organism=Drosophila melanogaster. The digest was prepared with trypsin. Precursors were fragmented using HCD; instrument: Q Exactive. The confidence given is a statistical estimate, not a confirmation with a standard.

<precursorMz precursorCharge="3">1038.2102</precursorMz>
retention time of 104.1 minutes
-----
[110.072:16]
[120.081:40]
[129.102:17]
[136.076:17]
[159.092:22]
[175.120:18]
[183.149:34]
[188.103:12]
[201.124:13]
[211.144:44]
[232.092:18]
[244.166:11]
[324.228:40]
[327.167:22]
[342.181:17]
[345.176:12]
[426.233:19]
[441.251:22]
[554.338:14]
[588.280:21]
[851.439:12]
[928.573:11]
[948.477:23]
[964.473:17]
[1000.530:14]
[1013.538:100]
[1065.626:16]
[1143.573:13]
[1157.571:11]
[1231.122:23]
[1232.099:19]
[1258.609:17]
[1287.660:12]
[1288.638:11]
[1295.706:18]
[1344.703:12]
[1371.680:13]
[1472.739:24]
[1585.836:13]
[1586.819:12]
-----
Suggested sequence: NTPILIFDEATSSLDSITEHNILQALTR
Assignment confidence: fairly high
Modified residues: none | Calculated mass: 3111.6088 Da | Precursor error: -0.0 ppm | Explained intensity: 30% | Precursor neutral mass: 3111.609 Da | Residues whose order the peaks leave open: N1-I4, D8-I17, T18-E19, N21-T27
What each peak is:
-----
[110.072:16] = H immonium
[120.081:40] = F immonium
[129.102:17] = n/a
[136.076:17] = n/a
[159.092:22] = n/a
[175.120:18] = y1
[183.149:34] = n/a
[188.103:12] = a2
[201.124:13] = n/a
[211.144:44] = n/a
[232.092:18] = n/a
[244.166:11] = n/a
[324.228:40] = int(PIL)
[327.167:22] = n/a
[342.181:17] = n/a
[345.176:12] = n/a
[426.233:19] = b4
[441.251:22] = n/a
[554.338:14] = n/a
[588.280:21] = n/a
[851.439:12] = n/a
[928.573:11] = y8
[948.477:23] = n/a
[964.473:17] = n/a
[1000.530:14] = n/a
[1013.538:100] = n/a
[1065.626:16] = y9
[1143.573:13] = n/a
[1157.571:11] = y21 2+
[1231.122:23] = y22 2+
[1232.099:19] = n/a
[1258.609:17] = n/a
[1287.660:12] = y23 2+
[1288.638:11] = n/a
[1295.706:18] = y11
[1344.703:12] = n/a
[1371.680:13] = b13-H2O
[1472.739:24] = n/a
[1585.836:13] = n/a
[1586.819:12] = n/a
-----